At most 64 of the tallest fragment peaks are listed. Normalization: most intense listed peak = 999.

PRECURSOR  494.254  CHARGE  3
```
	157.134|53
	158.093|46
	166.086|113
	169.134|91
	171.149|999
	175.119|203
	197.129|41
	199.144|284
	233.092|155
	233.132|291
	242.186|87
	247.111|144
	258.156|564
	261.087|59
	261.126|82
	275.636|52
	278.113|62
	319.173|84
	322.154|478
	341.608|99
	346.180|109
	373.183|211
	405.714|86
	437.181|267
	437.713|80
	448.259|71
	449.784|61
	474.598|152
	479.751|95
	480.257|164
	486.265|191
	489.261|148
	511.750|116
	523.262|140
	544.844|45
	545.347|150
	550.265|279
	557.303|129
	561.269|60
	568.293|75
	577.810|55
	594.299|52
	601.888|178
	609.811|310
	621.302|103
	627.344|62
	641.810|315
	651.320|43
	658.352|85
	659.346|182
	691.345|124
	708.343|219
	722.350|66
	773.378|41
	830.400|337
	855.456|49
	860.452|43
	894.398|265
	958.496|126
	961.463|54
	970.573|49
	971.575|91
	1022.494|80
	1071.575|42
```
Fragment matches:
* 175.119 = y1
* 322.154 = y2
* 437.181 = y3
* 550.265 = y4
* 275.636 = y4 2+
* 621.302 = y5
* 722.350 = y6
* 894.398 = y8
* 1022.494 = y9
* 511.750 = y9 2+
* 568.293 = y10 2+
* 641.810 = y11 2+
* 691.345 = y12 2+
* 199.144 = b2
* 346.180 = b3
* 860.452 = b8
* 158.093 = y1-NH3
* 258.156 = y2-CH4SO
* 373.183 = y3-CH4SO
* 486.265 = y4-CH4SO
* 557.303 = y5-CH4SO
* 658.352 = y6-CH4SO
* 773.378 = y7-CH4SO
* 830.400 = y8-CH4SO
* 958.496 = y9-CH4SO
* 479.751 = y9-CH4SO 2+
* 1071.575 = y10-CH4SO
* 609.811 = y11-CH4SO 2+
* 659.346 = y12-CH4SO 2+
* 171.149 = a2
* 233.132 = internal-M(ox)L-CO
* 242.186 = internal-LK
* 247.111 = internal-VM(ox)
* 261.126 = internal-M(ox)L
Best hit: VVM(ox)LKGDTALDM(ox)R
Posterior probability: 99%
Calculated monoisotopic mass: 1479.7425 Da
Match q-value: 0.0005
From protein: DNA repair protein RAD50 (RAD50, Q92878)
Protein positions: 1186-1198
Organism: Homo sapiens
Measured neutral mass: 1479.740 Da
Order not shown by the fragments: G6-D7

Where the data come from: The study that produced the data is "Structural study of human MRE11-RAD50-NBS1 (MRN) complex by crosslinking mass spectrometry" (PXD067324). Taxon: Homo sapiens. MRN (Expi293F) with 80 bp dsDNA, ATP and ATM crosslinked with BS3, SDS-PAGE, in-gel trypsin digestion, C18 StageTips; EASY-nLC 1200 55 cm C18 column, Orbitrap Exploris 480 DDA top10, stepped HCD; xiSEARCH crosslink search. Sample conditions: material: purified recombinant MRN complex with ATM and DNA; strain: Expi293F (expression host); treatment: BS3 crosslinking with 80 bp dsDNA, ATP and ATM; extract: in-gel trypsin digest. Proteolysis was carried out with trypsin. Instrument used: Orbitrap Exploris 480. Fragment peaks have been charge-reduced to 1+ wherever their charge could be determined.